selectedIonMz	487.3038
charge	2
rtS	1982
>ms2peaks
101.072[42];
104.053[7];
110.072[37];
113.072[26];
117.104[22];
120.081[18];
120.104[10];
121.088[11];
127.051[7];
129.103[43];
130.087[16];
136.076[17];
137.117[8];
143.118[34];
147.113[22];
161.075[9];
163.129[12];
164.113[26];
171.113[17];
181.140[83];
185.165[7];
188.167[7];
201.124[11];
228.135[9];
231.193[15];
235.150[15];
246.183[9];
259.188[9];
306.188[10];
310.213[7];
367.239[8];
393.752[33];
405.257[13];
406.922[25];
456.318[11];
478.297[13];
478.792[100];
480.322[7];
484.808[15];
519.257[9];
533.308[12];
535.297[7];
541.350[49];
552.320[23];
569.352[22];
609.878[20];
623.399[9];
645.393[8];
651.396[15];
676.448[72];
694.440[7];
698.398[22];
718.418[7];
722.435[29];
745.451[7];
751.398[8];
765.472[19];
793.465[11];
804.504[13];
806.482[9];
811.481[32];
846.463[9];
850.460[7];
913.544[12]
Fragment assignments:
- y1, 181.140
- y5, 569.352
- y6, 698.398
- y7, 811.481
- b3, 405.257
- b4, 552.320
- b5, 651.396
- b6, 722.435
- b7, 793.465
- y1-H2O, 163.129
- y1-NH3, 164.113
- y2-NH3, 235.150
- y3-NH3, 306.188
- b2-NH3, 259.188
- b4-NH3, 535.297
- a5, 623.399
- a6, 694.440
- a7, 765.472
- parent-H2O^2, 478.297
- parent-NH3^2, 478.792
- Imm-F, 120.081
Plausible peptides:
#1 R(+6)LEFVAAR(+6) [firm]
Theoretical neutral mass: 972.5908 Da; Mass error: +2.3 ppm; Matched intensity: 40%

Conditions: The biological material was derived from Homo sapiens. Sample conditions: strain: SNU-16; material: cells; health: stomach cancer; fraction: fraction 6. Peptides were generated by digestion with trypsin. Instrument and fragmentation method: Q Exactive, HCD.